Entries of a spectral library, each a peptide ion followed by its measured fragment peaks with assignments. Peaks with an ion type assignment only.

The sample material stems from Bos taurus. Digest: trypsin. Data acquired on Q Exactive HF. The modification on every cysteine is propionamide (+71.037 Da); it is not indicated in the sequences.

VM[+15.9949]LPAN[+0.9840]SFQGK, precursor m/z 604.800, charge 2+
84.045 = 6 [Imm-Q-NH3]
84.081 = 10 [Imm-K-NH3]
86.097 = 16 [Imm-L/I]
101.071 = 5 [Imm-Q]
120.081 = 9 [Imm-F]
129.103 = 12 [y1-H2O]
130.087 = 6 [y1-NH3]
147.113 = 20 [y1]
183.113 = 8 [b2-CH4SO]
204.135 = 5 [y2]
247.112 = 100 [b2]
296.198 = 4 [b3-CH4SO]
360.192 = 12 [b3]
425.209 = 11 [y8^2+]
479.260 = 6 [y4]
481.754 = 6 [y9^2+]
566.293 = 15 [y5]
681.323 = 18 [y6]
752.356 = 8 [y7]
849.407 = 69 [y8]
962.490 = 23 [y9]
Certainty: 0.99